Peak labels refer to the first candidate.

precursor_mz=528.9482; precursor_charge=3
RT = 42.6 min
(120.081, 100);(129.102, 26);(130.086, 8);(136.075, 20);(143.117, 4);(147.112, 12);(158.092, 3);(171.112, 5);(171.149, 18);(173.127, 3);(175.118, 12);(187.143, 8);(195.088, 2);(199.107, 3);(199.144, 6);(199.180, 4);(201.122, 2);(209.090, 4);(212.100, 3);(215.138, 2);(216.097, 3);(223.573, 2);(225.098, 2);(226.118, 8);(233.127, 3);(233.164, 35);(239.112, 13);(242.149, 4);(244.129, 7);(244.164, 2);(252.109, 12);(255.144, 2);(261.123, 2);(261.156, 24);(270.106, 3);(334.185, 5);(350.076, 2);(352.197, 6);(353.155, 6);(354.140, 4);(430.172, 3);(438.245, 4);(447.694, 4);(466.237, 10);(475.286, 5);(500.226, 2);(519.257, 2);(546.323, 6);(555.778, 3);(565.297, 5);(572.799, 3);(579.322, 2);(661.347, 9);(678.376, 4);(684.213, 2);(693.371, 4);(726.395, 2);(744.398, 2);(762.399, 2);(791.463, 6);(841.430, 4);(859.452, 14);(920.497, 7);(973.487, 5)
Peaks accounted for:
120.081: F immonium
129.102: y1-H2O+
130.086: y1-NH3+
147.112: y1+
171.112: int PT-CO
187.143: int IT-CO
199.107: int PT
212.100: int NP
215.138: int IT
233.164: a2+
239.112: int TH
244.129: y2-NH3+
252.109: int HN
261.156: b2+
334.185: int ITH-H2O
352.197: int ITH
353.155: int THN
466.237: int ITHN
475.286: b4+
546.323: y5+
555.778: b10++
661.347: y6+
726.395: b6+
744.398: y7-H2O+
762.399: y7+
841.430: y8-H2O+
859.452: y8+
973.487: y9+
Peptide call: FLITHNPTN[+0.9840]ATLNK 0.98
Mods: deamidation on N9 | Theoretical neutral mass: 1583.8308 Da | Error: -5.0 ppm | Backbone bonds with an ion: 9 of 13 | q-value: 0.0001

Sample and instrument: Sample origin: Mus musculus. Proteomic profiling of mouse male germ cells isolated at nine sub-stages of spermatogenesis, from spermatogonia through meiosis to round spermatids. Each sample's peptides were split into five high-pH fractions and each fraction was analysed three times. Conditions of this sample: material: male germ cells; fraction: fraction 4. Protein cleavage by trypsin. Peptides were fragmented with HCD and the spectra were recorded on Q Exactive HF.